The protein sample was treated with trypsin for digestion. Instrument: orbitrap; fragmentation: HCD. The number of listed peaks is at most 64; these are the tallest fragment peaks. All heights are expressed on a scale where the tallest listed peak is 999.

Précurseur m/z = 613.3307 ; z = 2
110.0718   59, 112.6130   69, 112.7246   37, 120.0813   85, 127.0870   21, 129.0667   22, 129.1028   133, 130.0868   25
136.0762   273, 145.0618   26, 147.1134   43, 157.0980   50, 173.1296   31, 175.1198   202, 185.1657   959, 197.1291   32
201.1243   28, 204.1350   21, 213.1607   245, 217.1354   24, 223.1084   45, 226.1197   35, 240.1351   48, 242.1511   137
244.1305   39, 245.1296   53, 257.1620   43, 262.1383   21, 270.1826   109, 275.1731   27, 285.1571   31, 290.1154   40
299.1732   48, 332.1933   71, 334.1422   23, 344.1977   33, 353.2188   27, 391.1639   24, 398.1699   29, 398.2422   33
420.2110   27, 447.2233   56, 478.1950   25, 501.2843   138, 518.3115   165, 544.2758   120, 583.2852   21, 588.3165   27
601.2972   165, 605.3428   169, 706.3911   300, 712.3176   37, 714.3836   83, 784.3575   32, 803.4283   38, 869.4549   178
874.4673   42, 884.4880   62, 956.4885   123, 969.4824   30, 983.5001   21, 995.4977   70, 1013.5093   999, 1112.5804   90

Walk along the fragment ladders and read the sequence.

The precursor at m/z 613.3307 with charge 2+ has a neutral mass of 1224.647 Da.

From the C-terminus, the y series, with water plus one proton (19.018) as its origin:
y1 175.1198: +156.1020 = R
y(n) 518.3115: +343.1917 = a gap (residues unknown)
y(n) 605.3428: +87.0313 = S
y(n) 706.3911: +101.0483 = T
y(n) 869.4549: +163.0638 = Y
y(n) 956.4885: +87.0336 = S
y(n) 1013.5093: +57.0208 = G
y(n) 1112.5804: +99.0711 = V
Delta mass, final y ion to intact peptide (MH+): 113.07 = L/I

From a start of one proton (1.007), the b ions read from the N-terminal end:
b2 213.1607: +212.1534 = a gap that could be L/I + V
b3 270.1826: +57.0219 = G

Partial sequence: LVGSYTS(343.1917 Da)R. L stands for leucine or isoleucine, which have the same mass.

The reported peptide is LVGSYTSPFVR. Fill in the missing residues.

343.1917 = PFV (calculated 343.190)
Calculated mass 1224.650 Da; observed 1224.647 Da.

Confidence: 0.99
Matched peaks: 120.0813 [imm(F)], 129.1028 [int(VG-CO)], 136.0762 [imm(Y)], 145.0618 [int(GS)], 157.0980 [int(VG)], 175.1198 [y1], 185.1657 [a2], 213.1607 [b2], 217.1354 [int(PF-CO)], 226.1197 [int(VGS-H2O)], 244.1305 [int(VGS)], 245.1296 [int(PF)], 257.1620 [y2-NH3], 270.1826 [b3], 344.1977 [int(PFV)], 501.2843 [y4-NH3], 518.3115 [y4], 588.3165 [y5-NH3], 605.3428 [y5], 706.3911 [y6], 869.4549 [y7], 956.4885 [y8], 995.4977 [y9-H2O], 1013.5093 [y9], 1112.5804 [y10]